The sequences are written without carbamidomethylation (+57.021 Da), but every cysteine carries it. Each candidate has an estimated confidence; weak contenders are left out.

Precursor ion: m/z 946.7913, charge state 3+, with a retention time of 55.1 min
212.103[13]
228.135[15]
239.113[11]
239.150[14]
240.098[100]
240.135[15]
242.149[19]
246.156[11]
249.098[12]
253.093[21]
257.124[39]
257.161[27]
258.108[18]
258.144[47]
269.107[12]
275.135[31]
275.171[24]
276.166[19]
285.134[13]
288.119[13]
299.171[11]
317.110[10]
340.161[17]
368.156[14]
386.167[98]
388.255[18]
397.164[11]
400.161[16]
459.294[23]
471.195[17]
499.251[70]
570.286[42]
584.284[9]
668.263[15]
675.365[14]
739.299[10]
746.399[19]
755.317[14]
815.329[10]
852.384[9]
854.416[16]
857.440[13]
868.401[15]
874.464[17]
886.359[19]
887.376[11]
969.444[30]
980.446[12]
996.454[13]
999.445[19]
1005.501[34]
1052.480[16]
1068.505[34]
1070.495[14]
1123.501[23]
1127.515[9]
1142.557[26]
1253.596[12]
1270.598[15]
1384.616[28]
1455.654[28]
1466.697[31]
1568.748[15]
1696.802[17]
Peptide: [+42.0106]-SQQLAFHDVSNDAIQHMQASEALQK
Match probability: 99%
Not ruled out: none in contention
Molecular formula: C120H188N36O42S
Calculated mass: 2837.3403 Da
Mass error: +4.2 ppm
Bond coverage: 18 of 24
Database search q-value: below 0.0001
Protein: Uncharacterized protein (LMXM_08_1222, E9AMJ4)
Position in protein: 2-26
Species: Leishmania mexicana
Fragment ions: b2-H2O = 240.098; int. QL = 242.149; int. HD = 253.093; int. QQ = 257.124; y2-H2O = 257.161; b2 = 258.108; y2-NH3 = 258.144; int. HM = 269.107; y2 = 275.171; int. FH = 285.134; int. ASE = 288.119; int. SND = 317.110; b3-H2O = 368.156; b3 = 386.167; y3 = 388.255; int. QHM = 397.164; int. FHD = 400.161; y4 = 459.294; b4 = 499.251; b5 = 570.286; y6 = 675.365; y7 = 746.399; b7 = 854.416; y8-NH3 = 857.440; y8 = 874.464; b8 = 969.444; y9 = 1005.501; y19-H2O(2+) = 1052.480; b9 = 1068.505; y10 = 1142.557; y11-NH3 = 1253.596; b12 = 1384.616; b13 = 1455.654; b14 = 1568.748; b15 = 1696.802

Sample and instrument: This sample is of Leishmania mexicana MHOM/GT/2001/U1103 origin. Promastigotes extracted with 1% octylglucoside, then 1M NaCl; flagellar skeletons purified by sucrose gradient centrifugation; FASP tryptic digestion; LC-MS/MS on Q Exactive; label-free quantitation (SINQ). The sample: strain: MHOM/GT/2001/U1103 Cas9 T7; material: flagellar skeletons (axonemes) of promastigotes; genotype: parental (Cas9 T7); extract: detergent- and salt-insoluble flagellar skeleton fraction. Cleaved with trypsin. Note that the data were acquired on Q Exactive with HCD fragmentation.